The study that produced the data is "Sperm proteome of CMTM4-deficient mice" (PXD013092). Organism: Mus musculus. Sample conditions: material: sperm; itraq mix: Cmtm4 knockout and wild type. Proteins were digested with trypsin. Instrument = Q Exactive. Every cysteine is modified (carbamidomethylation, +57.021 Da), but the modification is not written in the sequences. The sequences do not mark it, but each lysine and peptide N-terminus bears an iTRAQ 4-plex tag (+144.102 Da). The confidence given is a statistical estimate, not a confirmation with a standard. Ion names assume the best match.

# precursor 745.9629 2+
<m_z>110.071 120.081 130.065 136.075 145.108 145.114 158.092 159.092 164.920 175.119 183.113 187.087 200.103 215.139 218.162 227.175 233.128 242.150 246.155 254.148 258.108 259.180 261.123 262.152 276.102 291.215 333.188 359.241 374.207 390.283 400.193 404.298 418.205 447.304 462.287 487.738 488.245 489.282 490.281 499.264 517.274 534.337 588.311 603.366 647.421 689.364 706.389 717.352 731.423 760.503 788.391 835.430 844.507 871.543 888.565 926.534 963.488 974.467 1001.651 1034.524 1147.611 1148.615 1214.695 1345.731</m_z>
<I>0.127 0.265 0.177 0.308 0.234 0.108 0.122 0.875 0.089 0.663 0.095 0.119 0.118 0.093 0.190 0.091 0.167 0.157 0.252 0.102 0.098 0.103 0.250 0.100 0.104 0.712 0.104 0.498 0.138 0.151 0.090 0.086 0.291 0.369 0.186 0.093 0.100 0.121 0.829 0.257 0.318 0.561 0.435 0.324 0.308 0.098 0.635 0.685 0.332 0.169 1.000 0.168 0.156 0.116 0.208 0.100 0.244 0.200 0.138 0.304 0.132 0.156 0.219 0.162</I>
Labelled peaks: 291.215 y1; 390.283 y2; 447.304 y3; 534.337 y4; 647.421 y5; 760.503 y6; 888.565 y7; 1001.651 y8; 246.155 b1; 359.241 b2; 490.281 b3; 603.366 b4; 731.423 b5; 844.507 b6; 871.543 y7-NH3; 218.162 a1; 462.287 a3; 145.108 intact tag
Top hit: TLMIQLLSGVK
P(correct): 99%
Lower-ranked matches: none
Mods: only the fixed ones
Matched intensity: 35%
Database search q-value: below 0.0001
Protein: Cyclin-dependent kinase 11B (Cdk11b, P24788)
Organism: Mus musculus
Precursor neutral mass: 1489.911 Da
Order not fixed by the main ion series: none